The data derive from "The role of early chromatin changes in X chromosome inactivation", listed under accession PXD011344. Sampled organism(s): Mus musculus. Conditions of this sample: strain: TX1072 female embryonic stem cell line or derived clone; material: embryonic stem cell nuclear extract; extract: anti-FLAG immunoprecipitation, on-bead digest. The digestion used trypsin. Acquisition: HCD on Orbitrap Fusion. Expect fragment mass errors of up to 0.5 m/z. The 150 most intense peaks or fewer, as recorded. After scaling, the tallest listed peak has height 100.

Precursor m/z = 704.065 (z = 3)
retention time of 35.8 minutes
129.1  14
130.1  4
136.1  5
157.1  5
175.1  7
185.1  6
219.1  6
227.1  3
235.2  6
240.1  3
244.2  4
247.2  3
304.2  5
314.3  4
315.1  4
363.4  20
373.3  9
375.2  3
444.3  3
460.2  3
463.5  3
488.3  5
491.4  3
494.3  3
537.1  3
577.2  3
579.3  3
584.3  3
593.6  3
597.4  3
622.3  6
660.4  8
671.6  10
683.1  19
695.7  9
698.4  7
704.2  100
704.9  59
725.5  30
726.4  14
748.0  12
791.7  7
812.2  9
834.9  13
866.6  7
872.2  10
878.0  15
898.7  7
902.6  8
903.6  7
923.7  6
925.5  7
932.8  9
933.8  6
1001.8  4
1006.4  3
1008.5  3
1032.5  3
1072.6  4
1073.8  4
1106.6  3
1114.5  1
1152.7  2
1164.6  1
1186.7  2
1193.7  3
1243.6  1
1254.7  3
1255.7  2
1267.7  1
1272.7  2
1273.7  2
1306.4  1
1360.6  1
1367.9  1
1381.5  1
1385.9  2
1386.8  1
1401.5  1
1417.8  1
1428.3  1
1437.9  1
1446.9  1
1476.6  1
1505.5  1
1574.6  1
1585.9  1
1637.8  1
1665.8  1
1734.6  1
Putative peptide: VFGALKGAVDGGLSIPHSTKR, confident
Chemical formula: C94H156N28O27; Matched intensity: 31%; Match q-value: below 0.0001; Organism: Mus musculus; Stretches of unproven order: A8-V9, P16-H17, S18-K20
Labelled peaks: y1-H2O 157.1, y1 175.1, a2 219.1, b2 247.2, b3 304.2, y6²⁺ 363.4, b4 375.2, a5 460.2, y8²⁺ 463.5, b5 488.3, y4 491.4, b12²⁺ 537.1, y11²⁺ 577.2, b13-H2O²⁺ 584.3, b13²⁺ 593.6, y19³⁺ 622.3, parent-H2O³⁺ 698.4, y6 725.5, y15²⁺ 748.0, y16²⁺ 812.2, y19-H2O²⁺ 923.7, y8 925.5, y19²⁺ 932.8, y20²⁺ 1006.4, b12 1072.6, y11 1152.7, b14-H2O 1254.7, y12 1267.7, b14 1272.7, b15-H2O 1367.9, b15 1385.9, b15+i 1386.8, y14 1437.9